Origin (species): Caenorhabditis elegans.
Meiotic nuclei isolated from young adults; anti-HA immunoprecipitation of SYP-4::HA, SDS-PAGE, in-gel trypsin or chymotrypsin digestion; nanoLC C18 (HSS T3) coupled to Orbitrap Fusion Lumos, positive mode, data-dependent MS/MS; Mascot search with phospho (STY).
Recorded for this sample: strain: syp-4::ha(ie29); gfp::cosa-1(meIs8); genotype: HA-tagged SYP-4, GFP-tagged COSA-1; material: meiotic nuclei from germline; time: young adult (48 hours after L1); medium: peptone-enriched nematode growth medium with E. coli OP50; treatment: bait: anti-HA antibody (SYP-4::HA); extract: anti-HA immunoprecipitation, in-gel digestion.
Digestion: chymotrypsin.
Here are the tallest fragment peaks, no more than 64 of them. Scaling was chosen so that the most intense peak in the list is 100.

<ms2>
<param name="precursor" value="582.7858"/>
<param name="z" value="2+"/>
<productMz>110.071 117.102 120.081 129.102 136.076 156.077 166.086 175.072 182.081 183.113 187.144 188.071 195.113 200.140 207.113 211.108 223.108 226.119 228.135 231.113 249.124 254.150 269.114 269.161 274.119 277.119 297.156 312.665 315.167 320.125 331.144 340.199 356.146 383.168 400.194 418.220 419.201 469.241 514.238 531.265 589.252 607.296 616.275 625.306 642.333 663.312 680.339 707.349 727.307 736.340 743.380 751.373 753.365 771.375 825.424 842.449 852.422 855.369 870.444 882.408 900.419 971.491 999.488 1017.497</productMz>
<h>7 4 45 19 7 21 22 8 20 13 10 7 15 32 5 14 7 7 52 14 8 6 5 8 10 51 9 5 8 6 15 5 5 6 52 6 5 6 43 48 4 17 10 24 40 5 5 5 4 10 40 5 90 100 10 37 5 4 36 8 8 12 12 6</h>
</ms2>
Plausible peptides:
* RAGDNKEVEF (confidence 99%)
Elemental formula: C49H77N15O18
Calculated monoisotopic mass: 1163.5571 Da
Matched intensity: 54%
Organism: Caenorhabditis elegans
Measured neutral mass: 1163.557 Da
Termini: one end was not made by the enzyme
Order not shown by the fragments: R1-D4
Fragment matches: 120.081 (imm. F), 166.086 (y1), 277.119 (y2-H2O), 312.665 (b6-H2O++), 383.168 (b4-NH3), 400.194 (b4), 514.238 (b5), 625.306 (b6-NH3), 642.333 (b6), 743.380 (a7), 753.365 (b7-H2O), 771.375 (b7), 842.449 (a8), 870.444 (b8), 971.491 (a9), 999.488 (b9)